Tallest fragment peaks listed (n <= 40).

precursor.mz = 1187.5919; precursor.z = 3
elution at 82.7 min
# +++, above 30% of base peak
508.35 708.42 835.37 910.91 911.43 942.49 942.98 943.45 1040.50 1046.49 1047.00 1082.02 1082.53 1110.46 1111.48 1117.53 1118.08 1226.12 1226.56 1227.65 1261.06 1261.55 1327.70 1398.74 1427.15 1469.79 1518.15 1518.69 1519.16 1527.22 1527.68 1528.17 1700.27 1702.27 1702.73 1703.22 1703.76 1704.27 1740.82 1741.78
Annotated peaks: y2 at 508.35; y4 at 708.42; y7 at 1040.50; y9 at 1226.56; y10 at 1327.70; y11 at 1398.74; y12 at 1469.79; y15 at 1740.82; y18(2+) at 1226.12; b6 at 1110.46; b9(2+) at 910.91; b12(2+) at 1046.49; b13(2+) at 1082.02; b14(2+) at 1117.53; b17(2+) at 1261.55; b20(2+) at 1427.15; b22(2+) at 1527.68; b4 or y14(2+) at 835.37; b6 iso1 at 1111.48; y9 iso1 at 1227.65; y15 iso1 at 1741.78
Proposed peptide: (tmtpro)-TWQDC(cam)DYK(tmtpro)DAAEAATGEC(cam)TATVGK(tmtpro)
Est. probability: 90%
Modifications: a TMTpro tag on the N-terminus, carbamidomethylation on C5, a TMTpro tag on K8, carbamidomethylation on C18 and a TMTpro tag on K24
Formula: C133[13C]21H241N33[15N]6O52S2
Monoisotopic mass: 3559.7381 Da
Precursor mass error: +4.4 ppm
Share of listed intensity explained: 57%
Backbone bonds with an ion: 9 of 23
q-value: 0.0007
From protein: Cystatin kininogen-type domain-containing protein (KNG1, G7MK69)
Observed mass: 3559.754 Da

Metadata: Sample organism: Macaca mulatta. The sample: run type: fraction series; material: seminal fluid; mixed conditions: pre-THC, moderate THC, heavy THC and post-discontinuation samples plus pooled reference. The digesting enzyme was trypsin. MS used: Orbitrap Fusion. Fragment m/z values are accurate only to about 0.5.